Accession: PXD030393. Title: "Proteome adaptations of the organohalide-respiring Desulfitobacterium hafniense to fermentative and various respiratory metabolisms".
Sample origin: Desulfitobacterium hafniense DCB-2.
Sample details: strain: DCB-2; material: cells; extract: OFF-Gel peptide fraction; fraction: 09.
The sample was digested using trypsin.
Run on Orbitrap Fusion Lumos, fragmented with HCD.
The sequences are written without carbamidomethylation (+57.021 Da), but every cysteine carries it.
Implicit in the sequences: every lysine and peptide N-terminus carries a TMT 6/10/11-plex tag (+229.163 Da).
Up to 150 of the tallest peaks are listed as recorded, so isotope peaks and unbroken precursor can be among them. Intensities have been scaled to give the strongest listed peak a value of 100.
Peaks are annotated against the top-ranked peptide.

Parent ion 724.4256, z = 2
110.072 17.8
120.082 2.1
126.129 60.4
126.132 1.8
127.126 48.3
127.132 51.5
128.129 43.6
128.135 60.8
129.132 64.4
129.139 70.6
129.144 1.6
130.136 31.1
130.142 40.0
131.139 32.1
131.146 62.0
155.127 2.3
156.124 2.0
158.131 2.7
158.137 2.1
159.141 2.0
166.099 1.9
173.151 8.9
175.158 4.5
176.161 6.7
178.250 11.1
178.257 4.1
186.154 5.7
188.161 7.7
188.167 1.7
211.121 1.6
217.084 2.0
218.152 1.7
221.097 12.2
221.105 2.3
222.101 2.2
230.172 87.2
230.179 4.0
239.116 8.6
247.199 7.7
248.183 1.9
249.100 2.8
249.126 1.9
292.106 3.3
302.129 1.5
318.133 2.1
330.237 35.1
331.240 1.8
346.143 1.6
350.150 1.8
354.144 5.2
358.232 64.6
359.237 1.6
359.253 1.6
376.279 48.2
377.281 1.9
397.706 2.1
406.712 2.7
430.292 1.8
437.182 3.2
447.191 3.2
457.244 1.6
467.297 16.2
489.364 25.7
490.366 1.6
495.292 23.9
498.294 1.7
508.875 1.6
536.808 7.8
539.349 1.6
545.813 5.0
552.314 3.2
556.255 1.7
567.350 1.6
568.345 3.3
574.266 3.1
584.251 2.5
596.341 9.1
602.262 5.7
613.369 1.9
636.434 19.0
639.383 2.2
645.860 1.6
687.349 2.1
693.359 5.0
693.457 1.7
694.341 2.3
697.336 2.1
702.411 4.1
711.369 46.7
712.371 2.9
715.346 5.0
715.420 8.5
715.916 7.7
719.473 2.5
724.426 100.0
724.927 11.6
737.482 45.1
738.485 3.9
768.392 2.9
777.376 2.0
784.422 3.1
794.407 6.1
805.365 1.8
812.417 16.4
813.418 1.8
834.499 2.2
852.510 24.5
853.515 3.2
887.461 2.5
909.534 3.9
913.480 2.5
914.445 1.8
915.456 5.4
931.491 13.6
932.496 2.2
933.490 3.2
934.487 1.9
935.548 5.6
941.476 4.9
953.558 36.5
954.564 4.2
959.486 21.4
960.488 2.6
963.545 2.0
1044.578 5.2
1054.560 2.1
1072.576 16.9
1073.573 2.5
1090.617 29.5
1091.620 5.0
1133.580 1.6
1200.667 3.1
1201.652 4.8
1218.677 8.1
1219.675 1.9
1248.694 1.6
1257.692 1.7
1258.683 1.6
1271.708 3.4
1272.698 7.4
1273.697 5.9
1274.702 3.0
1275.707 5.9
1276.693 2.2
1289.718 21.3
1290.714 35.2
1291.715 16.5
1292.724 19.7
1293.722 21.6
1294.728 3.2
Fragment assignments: 376.279 y(1) +K | 489.364 y(2) +I | 636.434 y(3) +F | 737.482 y(4) +T | 852.510 y(5) +D | 953.558 y(6) +T | 1090.617 y(7) +H | 545.813 y(7)²⁺ | 358.232 b(1) +Q | 495.292 b(2) +H | 596.341 b(3) +T | 711.369 b(4) +D | 812.417 b(5) +T | 406.712 b(5)²⁺ | 959.486 b(6) +F | 1072.576 b(7) +I | 359.253 y(1)-NH3 | 719.473 y(4)-H2O | 834.499 y(5)-H2O | 935.548 y(6)-H2O | 536.808 y(7)-H2O²⁺ | 693.359 b(4)-H2O | 694.341 b(4)-NH3 | 794.407 b(5)-H2O | 397.706 b(5)-H2O²⁺ | 941.476 b(6)-H2O | 1054.560 b(7)-H2O | 330.237 a(1) | 467.297 a(2) | 568.345 a(3) | 784.422 a(5) | 931.491 a(6) | 1044.578 a(7) | 715.420 prec-H2O²⁺ | 724.426 prec²⁺ | 211.121 internal HT-CO | 217.084 internal TD | 221.105 internal HT-H2O | 239.116 internal HT | 249.126 internal TF | 318.133 internal TDT | 354.144 internal HTD | 110.072 imm(H) | 120.082 imm(F) | 230.172 tag ion | 126.129 reporter ion | 126.132 reporter ion | 127.126 reporter ion | 127.132 reporter ion | 128.129 reporter ion | 128.135 reporter ion | 129.132 reporter ion | 129.139 reporter ion | 129.144 reporter ion | 130.136 reporter ion | 130.142 reporter ion | 131.139 reporter ion | 131.146 reporter ion | 331.240 a(1) iso1 | 359.237 b(1) iso1 | 377.281 y(1) iso1 | 490.366 y(2) iso1 | 712.371 b(4) iso1 | 715.916 prec-H2O²⁺ iso1 | 724.927 prec²⁺ iso1 | 738.485 y(4) iso1 | 813.418 b(5) iso1 | 853.515 y(5) iso1 | 932.496 a(6) iso1 | 954.564 y(6) iso1 | 960.488 b(6) iso1 | 1073.573 b(7) iso1 | 1091.620 y(7) iso1
Peptide: QHTDTFIK, probability 0.99
Formula: C60[13C]8H108N14[15N]2O18 | Theoretical neutral mass: 1446.8237 Da | Error: +9.0 ppm | Cleavages seen: 7 of 7 | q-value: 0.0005 | Source protein: Radical SAM domain protein (Dhaf_4173, B8FTT9) | Position in protein: 169-176 | Measured neutral mass: 1446.837 Da